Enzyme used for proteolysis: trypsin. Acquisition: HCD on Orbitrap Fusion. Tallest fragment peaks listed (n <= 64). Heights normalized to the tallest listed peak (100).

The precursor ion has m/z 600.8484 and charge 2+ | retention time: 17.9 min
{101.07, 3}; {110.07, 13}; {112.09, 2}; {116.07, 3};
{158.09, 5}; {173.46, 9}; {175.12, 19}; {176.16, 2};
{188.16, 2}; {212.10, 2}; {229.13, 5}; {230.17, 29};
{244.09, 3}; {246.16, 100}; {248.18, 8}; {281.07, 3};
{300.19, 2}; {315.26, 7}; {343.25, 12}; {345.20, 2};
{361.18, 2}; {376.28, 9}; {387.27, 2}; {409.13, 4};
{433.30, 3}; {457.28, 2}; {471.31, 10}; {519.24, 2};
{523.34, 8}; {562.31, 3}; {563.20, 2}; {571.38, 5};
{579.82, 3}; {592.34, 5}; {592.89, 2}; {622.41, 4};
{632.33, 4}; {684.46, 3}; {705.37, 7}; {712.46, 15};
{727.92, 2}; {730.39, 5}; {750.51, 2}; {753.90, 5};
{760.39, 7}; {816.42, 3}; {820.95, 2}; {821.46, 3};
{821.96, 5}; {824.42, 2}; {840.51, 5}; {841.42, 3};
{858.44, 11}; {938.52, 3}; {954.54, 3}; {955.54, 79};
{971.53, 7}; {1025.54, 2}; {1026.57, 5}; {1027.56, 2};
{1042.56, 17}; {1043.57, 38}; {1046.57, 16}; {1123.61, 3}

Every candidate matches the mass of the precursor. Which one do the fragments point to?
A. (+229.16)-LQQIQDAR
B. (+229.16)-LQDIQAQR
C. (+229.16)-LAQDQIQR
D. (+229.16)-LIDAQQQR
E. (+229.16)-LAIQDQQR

Answer: A
Match counts for b and y ions: 11 for A, 6 for B, 4 for C, 4 for D and 4 for E.

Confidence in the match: 99%
Peak assignments:
101.07,immonium Q
112.09,immonium R-NH3
158.09,y1-NH3
175.12,y1
229.13,y2-NH3
230.17,tag ion
244.09,QD internal
246.16,y2
315.26,a1
343.25,b1
361.18,y3
471.31,b2
571.38,a3
592.34,prec-NH3(2+)
684.46,a4
712.46,b4
730.39,y6
840.51,b5
841.42,y7-NH3
858.44,y7
938.52,b6-NH3
955.54,b6
1026.57,b7